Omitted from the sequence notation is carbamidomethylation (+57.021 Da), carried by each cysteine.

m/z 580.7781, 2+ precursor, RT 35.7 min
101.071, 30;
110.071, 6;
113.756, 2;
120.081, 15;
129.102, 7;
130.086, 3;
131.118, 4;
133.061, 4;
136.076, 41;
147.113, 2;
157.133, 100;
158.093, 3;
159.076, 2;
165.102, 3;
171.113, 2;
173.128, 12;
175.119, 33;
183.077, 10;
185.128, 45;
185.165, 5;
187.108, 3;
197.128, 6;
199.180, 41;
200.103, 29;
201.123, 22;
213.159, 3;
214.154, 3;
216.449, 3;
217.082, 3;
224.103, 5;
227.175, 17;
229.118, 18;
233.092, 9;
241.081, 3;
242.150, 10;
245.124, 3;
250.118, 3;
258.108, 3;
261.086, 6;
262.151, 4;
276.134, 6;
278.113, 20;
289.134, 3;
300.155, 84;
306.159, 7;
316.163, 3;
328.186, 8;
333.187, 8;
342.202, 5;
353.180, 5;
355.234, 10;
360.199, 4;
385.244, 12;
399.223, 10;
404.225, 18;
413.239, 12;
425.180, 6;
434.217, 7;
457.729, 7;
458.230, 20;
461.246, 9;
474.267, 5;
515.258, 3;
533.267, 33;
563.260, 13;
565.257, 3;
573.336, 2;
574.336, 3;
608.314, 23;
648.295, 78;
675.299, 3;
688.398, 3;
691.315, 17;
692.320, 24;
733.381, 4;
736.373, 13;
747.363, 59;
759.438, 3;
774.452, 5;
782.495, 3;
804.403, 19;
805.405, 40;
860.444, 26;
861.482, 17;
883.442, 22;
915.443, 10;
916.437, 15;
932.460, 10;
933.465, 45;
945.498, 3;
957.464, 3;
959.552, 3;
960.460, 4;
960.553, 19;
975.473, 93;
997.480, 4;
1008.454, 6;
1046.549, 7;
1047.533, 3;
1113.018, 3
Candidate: YNFQFTGQR (prob. 90%)
PTMs: none
Precursor mass error: +0.5 ppm
Backbone bonds with an ion: 7 of 8
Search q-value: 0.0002
From protein: Conserved protein (Rv2315c, P71897)
Position in protein: 417-425
Precursor neutral mass: 1159.542 Da
Ion assignments:
101.07,Imm-Q
120.08,Imm-F
136.08,Imm-Y
158.09,y1-NH3
175.12,y1
250.12,a2
261.09,b2-NH3
278.11,b2
360.20,y3
425.18,b3
461.25,y4
608.31,y5
736.37,y6
883.44,y7
997.48,y8
Probably co-isolated: AIDLVDEAASR [z=2] - b2 185.13, y2 262.15, b3 300.16, y3 333.19, y4 404.23, b4 413.24, y5 533.27, y6 648.30, y7 747.36, y8 860.44, y9 975.47

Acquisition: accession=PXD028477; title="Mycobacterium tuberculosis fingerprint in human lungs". Species in the dataset: Homo sapiens and Mycobacterium tuberculosis H37Rv. EBC lyophilised; 35 µg protein in 5% SDS, TCEP/chloroacetamide, S-Trap trypsin digestion; nanoLC C18 50 cm, 60 min gradient, Q Exactive HF-X DDA top12 HCD; Mascot search against human and M. tuberculosis H37Rv. Conditions of this sample: material: exhaled breath condensate; extract: total protein, trypsin digest. The protease used was trypsin. The instrument in this experiment was Q Exactive HF-X.